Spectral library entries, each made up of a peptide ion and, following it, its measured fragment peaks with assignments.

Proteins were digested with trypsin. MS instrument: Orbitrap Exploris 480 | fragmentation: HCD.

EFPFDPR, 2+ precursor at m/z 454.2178
-----
1) 101.071[119]
2) 102.055[85] a_1
3) 110.071[75]
4) 120.081[774] imm F
5) 129.102[417]
6) 130.086[102]
7) 147.113[133]
8) 169.133[58]
9) 175.119[71] y_1
10) 185.091[92]
11) 187.110[149]
12) 187.144[898]
13) 199.107[82]
14) 213.086[298]
15) 215.138[131]
16) 216.133[77]
17) 217.133[68]
18) 227.102[136]
19) 231.112[150]
20) 249.123[297] a_2
21) 272.126[70]
22) 272.171[1000] y_2
23) 316.162[105] y_5^2
24) 340.185[96]
25) 342.129[67]
26) 352.184[162]
27) 360.154[377] int. PFD
28) 362.239[92]
29) 438.732[55]
30) 459.258[58]
31) 477.264[170]
32) 487.257[56]
33) 495.273[74]
34) 534.264[57] y_4
35) 545.799[56]
36) 588.295[65]
37) 606.305[128]
38) 631.318[215] y_5
39) 632.341[163]
40) 703.359[305]
-----
Certainty: good

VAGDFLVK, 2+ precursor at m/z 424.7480
-----
1) 110.071[111]
2) 120.081[569] imm F
3) 129.102[138] y_1-H2O
4) 130.086[61] y_1-NH3
5) 136.076[73]
6) 143.118[734] a_2
7) 147.113[141] y_1
8) 159.092[56]
9) 169.134[54]
10) 171.113[377] b_2
11) 175.119[136]
12) 181.097[69]
13) 185.164[60]
14) 207.113[325]
15) 209.092[87]
16) 219.149[216]
17) 235.107[75]
18) 246.181[153] y_2
19) 271.103[123]
20) 320.123[174] int. GDF
21) 359.266[63] y_3
22) 405.213[57]
23) 409.219[164]
24) 433.208[182] int. GDFL
25) 476.247[64]
26) 504.242[124]
27) 506.335[138] y_4
28) 508.288[157]
29) 517.306[115]
30) 532.277[60]
31) 549.305[74]
32) 600.385[79]
33) 603.313[79] b_6
34) 604.230[154]
35) 613.299[101]
36) 621.371[229]
37) 660.344[69]
38) 678.382[729] y_6
39) 736.401[81]
40) 749.418[1000] y_7
-----
Certainty: firm

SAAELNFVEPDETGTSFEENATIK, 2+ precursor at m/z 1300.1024
-----
1) 230.112[60] b_3
2) 262.119[46] int. NF
3) 359.156[171] b_4
4) 361.186[51] int. NFV
5) 361.245[52] y_3
6) 375.202[52] int. LNF
7) 444.245[49] a_5
8) 454.228[61] b_5-H2O
9) 472.240[103] b_5
10) 546.324[51] y_5
11) 568.272[67] b_6-H2O
12) 569.258[149] b_6-NH3
13) 586.286[132] b_6
14) 675.367[66] y_6
15) 698.310[50]
16) 715.337[116] b_7-H2O
17) 716.328[172] b_7-NH3
18) 733.350[262] b_7
19) 787.394[46] y_7-NH3
20) 804.412[101] y_7
21) 814.410[64] b_8-H2O
22) 815.394[102] b_8-NH3
23) 832.416[144] b_8
24) 943.455[50] b_9-H2O
25) 944.444[79] b_9-NH3
26) 961.464[139] b_9
27) 1038.509[63] y_9
28) 1196.577[102] y_11
29) 1297.620[88] y_12
30) 1426.677[53] y_13
31) 1620.789[53]
32) 1621.738[102] y_15-NH3
33) 1638.752[1000] y_15
34) 1640.721[217]
35) 1749.794[118] y_16-H2O
36) 1767.793[406] y_16
37) 1769.745[105]
38) 1866.854[189] y_17
39) 2013.919[60] y_18
40) 2014.959[59]
-----
Certainty: firm